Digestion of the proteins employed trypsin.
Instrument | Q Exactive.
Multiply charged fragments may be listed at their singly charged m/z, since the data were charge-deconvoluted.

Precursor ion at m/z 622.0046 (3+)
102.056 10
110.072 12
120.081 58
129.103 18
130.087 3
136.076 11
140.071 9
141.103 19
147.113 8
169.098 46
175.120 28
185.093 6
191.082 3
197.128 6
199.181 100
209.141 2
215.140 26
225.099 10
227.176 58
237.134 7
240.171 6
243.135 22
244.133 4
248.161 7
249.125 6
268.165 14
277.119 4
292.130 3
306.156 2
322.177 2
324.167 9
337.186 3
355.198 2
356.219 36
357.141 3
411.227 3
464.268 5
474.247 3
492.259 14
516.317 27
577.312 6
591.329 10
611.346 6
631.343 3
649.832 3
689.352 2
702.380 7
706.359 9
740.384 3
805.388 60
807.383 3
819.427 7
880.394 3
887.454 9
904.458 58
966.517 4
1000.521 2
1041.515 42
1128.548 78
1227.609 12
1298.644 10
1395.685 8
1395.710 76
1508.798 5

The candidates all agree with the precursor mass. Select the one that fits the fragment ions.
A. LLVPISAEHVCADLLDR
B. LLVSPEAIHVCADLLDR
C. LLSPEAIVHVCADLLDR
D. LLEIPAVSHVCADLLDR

D. The b and y ions that match come to 9 for A, 9 for B, 10 for C and 16 for D.

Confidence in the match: 99%
Assignments: 102.056 -> E immonium, 110.072 -> H immonium, 141.103 -> internal PA-CO, 169.098 -> internal PA, 175.120 -> y(1), 199.181 -> a(2), 209.141 -> internal HV-CO, 215.140 -> internal LE-CO, 225.099 -> internal SH, 227.176 -> b(2), 237.134 -> internal HV, 243.135 -> internal LE, 268.165 -> internal PAV, 306.156 -> internal VSH-H2O, 324.167 -> internal VSH, 355.198 -> internal PAVS, 356.219 -> b(3), 411.227 -> internal EIPA, 492.259 -> internal PAVSH, 516.317 -> y(4), 591.329 -> internal PAVSHV, 631.343 -> y(5), 649.832 -> y(12)++, 689.352 -> y(13)-H2O++, 702.380 -> y(6), 805.388 -> y(7), 819.427 -> y(15)++, 904.458 -> y(8), 1041.515 -> y(9), 1128.548 -> y(10), 1227.609 -> y(11), 1298.644 -> y(12), 1395.710 -> y(13), 1508.798 -> y(14)